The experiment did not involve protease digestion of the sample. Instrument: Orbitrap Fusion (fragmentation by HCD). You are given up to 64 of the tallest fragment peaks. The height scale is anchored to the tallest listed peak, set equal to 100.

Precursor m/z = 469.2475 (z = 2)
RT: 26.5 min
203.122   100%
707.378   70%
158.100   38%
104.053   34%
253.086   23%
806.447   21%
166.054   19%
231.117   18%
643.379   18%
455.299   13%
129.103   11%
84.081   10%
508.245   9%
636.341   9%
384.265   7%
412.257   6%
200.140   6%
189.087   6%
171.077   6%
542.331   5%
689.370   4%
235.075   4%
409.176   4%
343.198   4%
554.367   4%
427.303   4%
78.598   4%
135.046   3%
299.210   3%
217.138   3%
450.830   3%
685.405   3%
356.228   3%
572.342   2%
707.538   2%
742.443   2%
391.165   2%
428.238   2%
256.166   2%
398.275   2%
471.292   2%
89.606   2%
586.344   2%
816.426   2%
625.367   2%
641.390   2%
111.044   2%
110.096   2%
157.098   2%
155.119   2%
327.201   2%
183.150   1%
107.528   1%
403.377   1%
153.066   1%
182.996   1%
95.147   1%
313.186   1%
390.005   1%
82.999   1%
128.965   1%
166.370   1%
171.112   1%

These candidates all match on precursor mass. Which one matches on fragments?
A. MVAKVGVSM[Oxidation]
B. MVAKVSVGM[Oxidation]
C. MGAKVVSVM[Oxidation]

MVAKVGVSM[Oxidation], option A. Ion types: b and y; matched: 10 for A, 7 for B and 3 for C.

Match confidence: 0.99
Fragment matches: 166.054 = y1 +M[Oxidation] | 253.086 = y2 +S | 409.176 = y4 +GV | 508.245 = y5 +V | 636.341 = y6 +K | 707.378 = y7 +A | 806.447 = y8 +V | 231.117 = b2 +MV | 586.344 = b6 | 685.405 = b7 +V | 189.087 = y2-CH4SO | 235.075 = y2-H2O | 391.165 = y4-H2O | 572.342 = y6-CH4SO | 643.379 = y7-CH4SO | 689.370 = y7-H2O | 742.443 = y8-CH4SO | 203.122 = a2 | 129.103 = VG-CO internal | 157.098 = VG internal | 171.112 = VA internal | 200.140 = AK internal | 256.166 = VGV internal | 299.210 = VAK internal | 343.198 = VGVS internal | 356.228 = AKVG internal | 384.265 = KVGV internal | 398.275 = VAKV internal | 84.081 = immonium K-NH3 | 104.053 = immonium M